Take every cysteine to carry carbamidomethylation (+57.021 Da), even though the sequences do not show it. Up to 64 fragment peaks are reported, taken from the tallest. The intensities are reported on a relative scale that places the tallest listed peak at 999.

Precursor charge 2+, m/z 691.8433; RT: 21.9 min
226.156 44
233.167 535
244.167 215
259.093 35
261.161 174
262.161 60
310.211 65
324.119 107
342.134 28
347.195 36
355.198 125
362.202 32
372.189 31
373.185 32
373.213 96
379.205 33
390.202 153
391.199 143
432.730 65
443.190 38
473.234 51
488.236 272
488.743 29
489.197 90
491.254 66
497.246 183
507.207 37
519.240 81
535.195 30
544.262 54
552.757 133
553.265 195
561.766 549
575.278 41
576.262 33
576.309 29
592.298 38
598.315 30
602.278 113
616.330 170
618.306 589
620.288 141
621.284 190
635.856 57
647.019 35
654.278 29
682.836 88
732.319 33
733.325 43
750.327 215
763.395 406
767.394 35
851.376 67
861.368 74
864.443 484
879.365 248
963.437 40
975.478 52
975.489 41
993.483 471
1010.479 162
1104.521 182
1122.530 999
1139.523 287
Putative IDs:
1) FIEETFKDEPK, probability 99%
Modified residues: none | Calculated monoisotopic mass: 1381.6765 Da | Explained intensity: 79% | Bonds covered: 9 of 10 | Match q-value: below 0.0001 | Protein match: Phosphopantetheine adenylyltransferase (coaD, A0AAC9GG75) | Location: 53-63 | Precursor neutral mass: 1381.672 Da | Order taken from the database: P10-K11
Fragment assignments: y2-H2O at 226.156; a2 at 233.167; y2 at 244.167; int(EE) at 259.093; b2 at 261.161; y3-H2O at 355.198; a3 at 362.202; b3-H2O at 372.189; y3 at 373.213; b3 at 390.202; int(FKD) at 391.199; y7++ at 432.730; y4 at 488.236; y8-NH3++ at 488.743; y8++ at 497.246; int(EETF) at 507.207; b4 at 519.240; y9-H2O++ at 552.757; y9-NH3++ at 553.265; y9++ at 561.766; a5 at 592.298; y5-H2O at 598.315; b5-H2O at 602.278; y5 at 616.330; y10++ at 618.306; b5 at 620.288; prec-H2O++ at 682.836; y6 at 763.395; y7 at 864.443; y8-H2O at 975.478; y8 at 993.483; b8 at 1010.479; y9-H2O at 1104.521; y9 at 1122.530; b9 at 1139.523

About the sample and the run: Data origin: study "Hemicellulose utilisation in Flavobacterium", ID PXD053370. The origin of the sample is Flavobacterium sp. F52. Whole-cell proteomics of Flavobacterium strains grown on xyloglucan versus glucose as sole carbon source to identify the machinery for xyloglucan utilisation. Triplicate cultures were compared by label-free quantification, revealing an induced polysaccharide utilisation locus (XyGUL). The sample: strain: DSM2064 (UW101); material: whole cells; medium: minimal A medium with glucose. The proteins had been digested by trypsin. The experiment used Orbitrap Fusion as its mass spectrometer.